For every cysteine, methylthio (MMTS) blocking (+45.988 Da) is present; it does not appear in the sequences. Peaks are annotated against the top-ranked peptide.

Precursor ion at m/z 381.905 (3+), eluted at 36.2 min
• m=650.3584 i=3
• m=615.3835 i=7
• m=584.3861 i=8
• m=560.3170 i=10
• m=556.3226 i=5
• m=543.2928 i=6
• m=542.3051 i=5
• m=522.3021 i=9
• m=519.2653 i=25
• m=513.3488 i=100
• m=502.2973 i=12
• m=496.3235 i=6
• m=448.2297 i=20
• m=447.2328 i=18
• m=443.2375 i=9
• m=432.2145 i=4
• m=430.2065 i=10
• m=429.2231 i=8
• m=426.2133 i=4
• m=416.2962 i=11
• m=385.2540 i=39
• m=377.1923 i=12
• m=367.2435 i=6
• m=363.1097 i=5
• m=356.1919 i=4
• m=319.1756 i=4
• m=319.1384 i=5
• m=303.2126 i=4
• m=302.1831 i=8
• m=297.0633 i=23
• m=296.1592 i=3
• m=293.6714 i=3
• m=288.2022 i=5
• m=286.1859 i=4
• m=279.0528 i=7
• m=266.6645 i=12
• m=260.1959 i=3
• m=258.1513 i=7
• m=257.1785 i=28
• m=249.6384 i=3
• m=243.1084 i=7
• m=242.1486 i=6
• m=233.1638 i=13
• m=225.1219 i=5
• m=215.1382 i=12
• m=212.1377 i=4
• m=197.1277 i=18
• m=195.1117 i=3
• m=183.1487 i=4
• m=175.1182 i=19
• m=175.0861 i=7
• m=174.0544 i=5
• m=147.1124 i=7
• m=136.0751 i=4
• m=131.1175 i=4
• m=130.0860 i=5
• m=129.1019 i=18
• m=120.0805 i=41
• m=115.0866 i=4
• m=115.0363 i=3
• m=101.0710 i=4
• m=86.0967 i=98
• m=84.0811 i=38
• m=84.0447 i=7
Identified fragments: y1 147.1124, y2 303.2126, y3 416.2962, y4 513.3488, y4^2 257.1785, y5 584.3861, b2 319.1756, b3 447.2328, b4 560.3170, y1-H2O 129.1019, y1-NH3 130.0860, y2-NH3 286.1859, y4-NH3 496.3235, b3-H2O 429.2231, b3-NH3 430.2065, b4-H2O 542.3051, b4-NH3 543.2928, b6-NH3^2 356.1919, int QL 242.1486, int W[Trp->Kynurenin]Q 319.1384, int PLR 367.2435, Q-NH3 immonium 84.0447, K-NH3 immonium 84.0811, L/I immonium 86.0967, Q immonium 101.0710
Matches:
  KW[Trp->Kynurenin]QLAPLRK: fairly confident
Elemental formula: C53H90N16O12 | Bond coverage: 7 of 8 | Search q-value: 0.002 | Species: Homo sapiens | Order not fixed by the main ion series: K1-W2

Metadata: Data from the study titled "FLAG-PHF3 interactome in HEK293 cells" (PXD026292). Origin (species): Homo sapiens. The study identifies PHF3 as a reader of the phosphorylated RNA polymerase II C-terminal domain and a regulator of transcription and mRNA stability. This dataset maps the PHF3 interactome: FLAG-tagged PHF3 was transiently expressed in HEK293T cells and immunoprecipitated with anti-FLAG beads, with empty-vector immunoprecipitations as controls, across several independent experiments. Recorded for this sample: strain: HEK293T; material: cells (anti-FLAG immunoprecipitate); time: 48 h after transfection; extract: glycine eluate, trypsin digest. enzyme=trypsin. Instrument = Q Exactive; fragmentation = HCD.